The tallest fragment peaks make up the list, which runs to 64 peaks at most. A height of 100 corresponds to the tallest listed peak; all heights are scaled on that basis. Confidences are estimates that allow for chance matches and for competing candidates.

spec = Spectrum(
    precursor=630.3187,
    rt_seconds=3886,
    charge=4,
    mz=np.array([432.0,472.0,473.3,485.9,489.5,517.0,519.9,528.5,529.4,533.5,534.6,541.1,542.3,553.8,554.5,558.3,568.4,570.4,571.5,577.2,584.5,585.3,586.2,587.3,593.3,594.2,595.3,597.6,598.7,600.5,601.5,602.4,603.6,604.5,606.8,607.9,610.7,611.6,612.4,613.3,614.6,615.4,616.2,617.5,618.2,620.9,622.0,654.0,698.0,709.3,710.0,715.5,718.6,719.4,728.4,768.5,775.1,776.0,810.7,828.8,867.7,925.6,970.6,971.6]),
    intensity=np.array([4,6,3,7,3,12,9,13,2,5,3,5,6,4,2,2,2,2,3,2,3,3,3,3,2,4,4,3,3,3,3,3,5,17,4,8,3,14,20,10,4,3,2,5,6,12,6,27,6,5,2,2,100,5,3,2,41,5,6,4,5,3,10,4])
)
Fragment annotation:
y10^2+	604.5
y11^2+	654.0
y12^2+	718.6
y13^2+	775.1
y13^3+	517.0
b9	970.6
b9 13C	971.6
Best candidate: AKEVLEDNAIEVTEDDRETLTK, probability 99%
Chemical formula: C105H176N28O43
Monoisotopic mass: 2517.2446 Da
Precursor mass error: +0.4 ppm
Explained intensity: 44%
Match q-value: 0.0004
From protein: Thermosome subunit 1 (cct1, O30561)
Residues: 137-158
Organism: Haloferax volcanii

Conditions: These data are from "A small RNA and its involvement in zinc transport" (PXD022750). The sample was obtained from Haloferax volcanii. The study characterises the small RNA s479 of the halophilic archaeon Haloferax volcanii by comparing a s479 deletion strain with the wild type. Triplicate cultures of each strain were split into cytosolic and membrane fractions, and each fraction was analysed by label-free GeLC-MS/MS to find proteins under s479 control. Sample conditions: strain: H66; genotype: wild type; material: cells; extract: cytosolic fraction; medium: Hv-Ca medium with uracil; time: exponential phase (OD650 0.6-0.74). Protein cleavage by trypsin. Acquisition details: instrument LTQ Orbitrap Velos, fragmentation CID. Fragment m/z values are accurate only to about 0.5.